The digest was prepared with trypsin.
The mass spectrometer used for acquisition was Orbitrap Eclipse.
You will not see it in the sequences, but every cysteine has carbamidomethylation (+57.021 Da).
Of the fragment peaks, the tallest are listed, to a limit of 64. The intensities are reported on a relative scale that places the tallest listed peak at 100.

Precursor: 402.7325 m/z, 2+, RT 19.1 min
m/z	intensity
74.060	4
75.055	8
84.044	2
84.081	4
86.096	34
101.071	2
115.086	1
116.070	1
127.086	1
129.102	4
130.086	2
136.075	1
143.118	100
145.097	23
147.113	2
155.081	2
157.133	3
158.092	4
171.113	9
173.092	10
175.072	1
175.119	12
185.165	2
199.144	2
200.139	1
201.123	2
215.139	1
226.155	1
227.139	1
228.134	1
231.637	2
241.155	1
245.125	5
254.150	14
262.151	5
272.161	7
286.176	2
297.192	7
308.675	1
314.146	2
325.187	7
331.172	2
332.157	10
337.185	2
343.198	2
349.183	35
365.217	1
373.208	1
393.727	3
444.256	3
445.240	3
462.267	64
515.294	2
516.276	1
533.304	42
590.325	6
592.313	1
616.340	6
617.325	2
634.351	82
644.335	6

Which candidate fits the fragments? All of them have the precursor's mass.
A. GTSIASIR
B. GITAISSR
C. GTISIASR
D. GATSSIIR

Answer: B

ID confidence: 99%
Ion assignments:
* 143.12 = a2
* 634.35 = y6
* 462.27 = y4
* 533.30 = y5
* 349.18 = y3
* 86.10 = immonium L/I
* 145.10 = int. TA-CO
* 254.15 = b3-H2O
* 175.12 = y1
* 332.16 = y3-NH3
* 173.09 = int. TA
* 171.11 = b2
* 325.19 = b4-H2O
* 272.16 = b3
* 616.34 = y6-H2O
* 245.13 = y2-NH3
* 262.15 = y2
* 74.06 = immonium T
* 158.09 = y1-NH3
* 445.24 = y4-NH3
* 393.73 = prec-H2O 2+
* 444.26 = y4-H2O
* 286.18 = int. ITA
* 343.20 = b4
* 201.12 = int. IS
* 155.08 = int. TA-H2O
* 617.33 = y6-NH3
* 331.17 = y3-H2O
* 231.64 = y4 2+
* 515.29 = y5-H2O
* 308.68 = y6-H2O 2+
* 373.21 = int. TAIS
* 365.22 = y7-H2O 2+
* 175.07 = int. SS
* 516.28 = y5-NH3
* 215.14 = int. IT